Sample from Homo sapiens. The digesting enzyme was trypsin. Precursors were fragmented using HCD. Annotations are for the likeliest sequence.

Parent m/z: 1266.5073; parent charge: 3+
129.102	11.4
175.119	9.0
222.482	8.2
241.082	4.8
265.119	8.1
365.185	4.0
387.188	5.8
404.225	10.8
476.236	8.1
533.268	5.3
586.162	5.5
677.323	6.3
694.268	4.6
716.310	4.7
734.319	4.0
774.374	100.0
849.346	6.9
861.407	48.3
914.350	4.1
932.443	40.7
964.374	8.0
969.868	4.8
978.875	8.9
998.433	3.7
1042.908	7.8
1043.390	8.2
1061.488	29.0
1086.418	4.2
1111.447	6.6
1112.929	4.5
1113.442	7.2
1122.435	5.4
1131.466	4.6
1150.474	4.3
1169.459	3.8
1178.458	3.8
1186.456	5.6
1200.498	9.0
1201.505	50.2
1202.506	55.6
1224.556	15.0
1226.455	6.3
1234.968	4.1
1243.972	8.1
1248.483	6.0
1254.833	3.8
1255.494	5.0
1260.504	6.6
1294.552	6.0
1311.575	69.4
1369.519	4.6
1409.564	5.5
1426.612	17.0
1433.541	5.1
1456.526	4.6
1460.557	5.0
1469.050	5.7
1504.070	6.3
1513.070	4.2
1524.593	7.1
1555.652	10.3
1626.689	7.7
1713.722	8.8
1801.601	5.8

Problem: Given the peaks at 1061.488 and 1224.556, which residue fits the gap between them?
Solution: Spacing 163.068 -> tyrosine (Y), residue mass 163.063.

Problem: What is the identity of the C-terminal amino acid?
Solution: Arginine (R).

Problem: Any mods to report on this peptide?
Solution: Modifications to report: none.

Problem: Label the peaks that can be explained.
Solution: {"y1": 175.119, "a2": 265.119, "y3": 404.225, "y4": 533.268, "y6": 677.323, "b6": 694.268, "y7": 774.374, "y8": 861.407, "b16²⁺": 914.350, "y9": 932.443, "b17-H2O²⁺": 969.868, "b17²⁺": 978.875, "b9-H2O": 998.433, "b18²⁺": 1042.908, "y10": 1061.488, "b19²⁺": 1086.418, "b20-H2O²⁺": 1112.929, "b10": 1131.466, "b21²⁺": 1186.456, "y11": 1224.556, "b22-H2O²⁺": 1234.968, "b22²⁺": 1243.972, "prec-H2O³⁺": 1260.504, "y12": 1311.575, "b12": 1409.564, "y13": 1426.612, "b25²⁺": 1433.541, "b26-NH3²⁺": 1460.557, "b26²⁺": 1469.050, "b27-NH3²⁺": 1504.070, "b13": 1524.593, "y14": 1555.652, "y15": 1626.689, "y16": 1713.722}

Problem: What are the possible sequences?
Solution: EYGSQEGKHDYDDSSEEQSAEDSYEASPGSETQR
Confidence: 99%
Runners-up: nothing close

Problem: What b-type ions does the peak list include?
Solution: b6, b10, b12, b13, b16, b17, b18, b19, b21, b22, b25 and b26.

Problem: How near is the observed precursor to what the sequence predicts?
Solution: Computed m/z 1266.5074, giving -0.1 ppm error.